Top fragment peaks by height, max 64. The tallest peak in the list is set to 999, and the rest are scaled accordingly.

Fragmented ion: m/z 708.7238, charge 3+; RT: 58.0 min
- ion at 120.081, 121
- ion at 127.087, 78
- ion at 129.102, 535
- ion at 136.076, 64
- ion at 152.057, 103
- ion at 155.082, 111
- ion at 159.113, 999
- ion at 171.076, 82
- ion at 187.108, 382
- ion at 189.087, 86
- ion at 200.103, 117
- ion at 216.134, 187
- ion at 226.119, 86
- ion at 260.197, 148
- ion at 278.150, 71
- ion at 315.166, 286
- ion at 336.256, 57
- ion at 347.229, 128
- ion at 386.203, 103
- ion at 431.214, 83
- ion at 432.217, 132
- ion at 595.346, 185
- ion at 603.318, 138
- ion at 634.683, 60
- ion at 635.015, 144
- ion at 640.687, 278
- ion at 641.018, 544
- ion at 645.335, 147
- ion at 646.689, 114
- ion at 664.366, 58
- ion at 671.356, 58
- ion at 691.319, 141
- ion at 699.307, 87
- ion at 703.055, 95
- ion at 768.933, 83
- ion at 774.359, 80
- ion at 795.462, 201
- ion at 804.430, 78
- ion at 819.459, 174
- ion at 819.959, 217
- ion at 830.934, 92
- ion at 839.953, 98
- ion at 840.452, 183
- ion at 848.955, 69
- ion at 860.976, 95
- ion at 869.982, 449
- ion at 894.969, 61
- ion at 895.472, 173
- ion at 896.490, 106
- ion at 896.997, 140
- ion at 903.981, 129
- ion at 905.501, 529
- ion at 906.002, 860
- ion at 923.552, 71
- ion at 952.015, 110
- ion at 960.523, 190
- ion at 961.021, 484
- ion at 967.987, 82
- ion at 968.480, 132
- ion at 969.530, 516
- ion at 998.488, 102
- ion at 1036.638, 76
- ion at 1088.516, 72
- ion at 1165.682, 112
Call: SVQATTENKELKTVTFSKL (prob. 0.99)
Modified residues: none | Formula: C93H158N24O32 | Share of listed intensity explained: 61% | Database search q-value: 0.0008 | Neutral mass: 2123.150 Da | Order not shown by the fragments: S1-V2, E7-K9, T13-V14, T15-F16, K18-L19
Peak labels: a2+ at 159.113, y16++ isotope at 906.002, y16++ at 905.501, y17++ at 969.530, y17-NH3++ at 961.021, y15++ at 869.982, b2+ at 187.108, b3+ at 315.166, y14++ isotope at 819.959, y7+ at 795.462, y17-H2O++ at 960.523, int. SK at 216.134, y5+ at 595.346, y14++ at 819.459, y2+ at 260.197, y16-H2O++ isotope at 896.997, y3+ at 347.229, imm. F at 120.081, int. QA at 200.103, y17+++ at 646.689, y10+ at 1165.682, y16-H2O++ at 896.490, b4+ at 386.203, y15-H2O++ at 860.976, y13++ at 768.933, y9+ at 1036.638, b10+ at 1088.516, y8+ at 923.552

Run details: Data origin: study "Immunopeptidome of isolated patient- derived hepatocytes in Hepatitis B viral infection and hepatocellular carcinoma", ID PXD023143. Sample organism: Homo sapiens. Experimental condition: extract: HLA-I bound peptides (immunoprecipitation). No enzymatic digestion preceded the measurement of these peptides. Setup: Orbitrap Fusion Lumos, HCD.